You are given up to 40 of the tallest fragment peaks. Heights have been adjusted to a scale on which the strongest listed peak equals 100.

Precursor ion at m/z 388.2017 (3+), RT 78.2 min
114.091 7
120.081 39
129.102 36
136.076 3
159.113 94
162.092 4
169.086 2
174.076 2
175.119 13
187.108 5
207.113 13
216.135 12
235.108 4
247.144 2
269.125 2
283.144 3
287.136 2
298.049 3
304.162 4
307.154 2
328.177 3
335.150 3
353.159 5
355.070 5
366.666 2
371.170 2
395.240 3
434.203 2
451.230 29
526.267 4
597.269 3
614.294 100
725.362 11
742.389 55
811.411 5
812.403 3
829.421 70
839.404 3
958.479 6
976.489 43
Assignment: SVFSKYFER (99%)
Monoisotopic mass: 1161.5819 Da
Bonds covered: 7 of 8
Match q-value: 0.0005
Source protein: Antiviral innate immune response receptor RIG-I (RIGI, O95786)
Protein positions: 308-316
Neutral mass: 1161.583 Da
Assignments:
114.091 7 ?
120.081 39 imm. F
129.102 36 ?
136.076 3 imm. Y
159.113 94 a2
162.092 4 ?
169.086 2 ?
174.076 2 ?
175.119 13 y1
187.108 5 b2
207.113 13 internal FS-CO
216.135 12 internal SK
235.108 4 internal FS
247.144 2 internal VF
269.125 2 ?
283.144 3 ?
287.136 2 y2-NH3
298.049 3 ?
304.162 4 y2
307.154 2 ?
328.177 3 ?
335.150 3 ?
353.159 5 ?
355.070 5 ?
366.666 2 ?
371.170 2 ?
395.240 3 ?
434.203 2 y3-NH3
451.230 29 y3
526.267 4 internal FSKY
597.269 3 y4-NH3
614.294 100 y4
725.362 11 y5-NH3
742.389 55 y5
811.411 5 y6-H2O
812.403 3 ?
829.421 70 y6
839.404 3 ?
958.479 6 y7-H2O
976.489 43 y7

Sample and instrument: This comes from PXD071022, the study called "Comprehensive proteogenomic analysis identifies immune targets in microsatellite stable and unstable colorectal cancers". The sample under study is from Homo sapiens. The sample: material: primary tumor tissue (colon); clinical group: gastrointestinal stromal tumor; extract: HLA class I peptides (W6/32 immunoprecipitation). These are peptides measured without any protease digest. Spectra were acquired on Orbitrap Ascend.